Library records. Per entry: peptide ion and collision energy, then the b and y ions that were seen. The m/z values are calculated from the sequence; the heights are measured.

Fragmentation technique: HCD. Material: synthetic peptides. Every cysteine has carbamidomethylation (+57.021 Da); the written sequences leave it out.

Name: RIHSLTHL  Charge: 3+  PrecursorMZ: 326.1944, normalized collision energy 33
#1 [132.102, 31] y1
#2 [204.129, 46] b3^2+
#3 [247.645, 41] b4^2+
#4 [269.161, 85] y2
#5 [270.192, 100] b2
#6 [304.187, 4] b5^2+
#7 [354.711, 5] b6^2+
#8 [370.208, 30] y3
#9 [407.251, 51] b3
#10 [483.293, 7] y4
#11 [494.283, 45] b4
#12 [570.325, 13] y5
#13 [607.367, 17] b5
#14 [708.415, 18] b6

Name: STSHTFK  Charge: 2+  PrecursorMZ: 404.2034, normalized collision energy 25
#1 [147.113, 21] y1
#2 [189.087, 34] b2
#3 [266.648, 5] y4^2+
#4 [294.181, 10] y2
#5 [310.164, 28] y5^2+
#6 [360.687, 34] y6^2+
#7 [413.178, 5] b4
#8 [532.288, 19] y4
#9 [619.320, 100] y5
#10 [661.294, 7] b6
#11 [720.367, 14] y6

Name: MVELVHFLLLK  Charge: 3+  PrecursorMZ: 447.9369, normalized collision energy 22
#1 [147.113, 5] y1
#2 [231.116, 17] b2
#3 [260.197, 2] y2
#4 [355.189, 2] b6^2+
#5 [360.159, 1] b3
#6 [373.281, 1] y3
#7 [385.750, 5] y6^2+
#8 [435.284, 6] y7^2+
#9 [486.365, 2] y4
#10 [491.826, 9] y8^2+
#11 [556.347, 100] y9^2+
#12 [605.882, 89] y10^2+
#13 [633.433, 6] y5
#14 [770.492, 8] y6
#15 [869.561, 4] y7
#16 [982.645, 2] y8
#17 [1082.607, 2] b9

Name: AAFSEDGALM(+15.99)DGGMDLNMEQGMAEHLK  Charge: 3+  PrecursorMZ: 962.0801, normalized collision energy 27
#1 [143.081, 47] b2
#2 [147.113, 32] y1
#3 [260.197, 35] y2
#4 [290.150, 69] b3
#5 [377.182, 53] b4
#6 [397.256, 46] y3
#7 [506.225, 23] b5
#8 [526.298, 36] y4
#9 [587.273, 38] y10^2+
#10 [597.336, 64] y5
#11 [621.251, 32] b6
#12 [644.295, 27] y11^2+
#13 [678.273, 15] b7
#14 [700.837, 14] y12^2+
#15 [728.376, 22] y6
#16 [749.310, 36] b8
#17 [758.350, 12] y13^2+
#18 [785.397, 100] y7
#19 [852.381, 12] y15^2+
#20 [862.394, 24] b9
#21 [880.892, 38] y16^2+
#22 [913.456, 74] y8
#23 [938.405, 37] y17^2+
#24 [1011.923, 86] y18^2+
#25 [1042.499, 82] y9
#26 [1068.465, 74] y19^2+
#27 [1103.984, 31] y20^2+
#28 [1132.494, 58] y21^2+
#29 [1173.539, 50] y10
#30 [1190.008, 79] y22^2+
#31 [1238.499, 15] b13
#32 [1254.529, 35] y23^2+
#33 [1287.582, 74] y11
#34 [1298.045, 31] y24^2+
#35 [1371.579, 12] y25^2+
#36 [1400.666, 28] y12
#37 [1515.693, 32] y13
#38 [1760.776, 15] y16
#39 [1875.803, 10] y17

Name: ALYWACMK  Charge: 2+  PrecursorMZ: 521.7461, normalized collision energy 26
#1 [147.113, 6] y1
#2 [185.128, 34] b2
#3 [278.153, 4] y2
#4 [348.192, 8] b3
#5 [429.685, 33] y6^2+
#6 [438.184, 11] y3
#7 [486.228, 3] y7^2+
#8 [509.221, 44] y4
#9 [534.271, 2] b4
#10 [695.300, 65] y5
#11 [858.364, 100] y6
#12 [971.448, 3] y7

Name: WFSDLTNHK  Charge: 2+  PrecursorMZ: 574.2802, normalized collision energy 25
#1 [147.113, 3] y1
#2 [284.172, 4] y2
#3 [334.155, 22] b2
#4 [398.215, 3] y3
#5 [407.706, 4] y7^2+
#6 [421.187, 3] b3
#7 [481.241, 9] y8^2+
#8 [499.262, 9] y4
#9 [536.214, 3] b4
#10 [612.346, 9] y5
#11 [649.298, 1] b5
#12 [727.373, 10] y6
#13 [814.405, 100] y7
#14 [961.474, 27] y8
#15 [1001.448, 2] b8

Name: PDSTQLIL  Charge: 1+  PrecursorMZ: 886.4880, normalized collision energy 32
#1 [213.087, 28] b2
#2 [245.186, 4] y2
#3 [300.119, 40] b3
#4 [401.167, 18] b4
#5 [529.225, 81] b5
#6 [642.309, 100] b6
#7 [755.393, 21] b7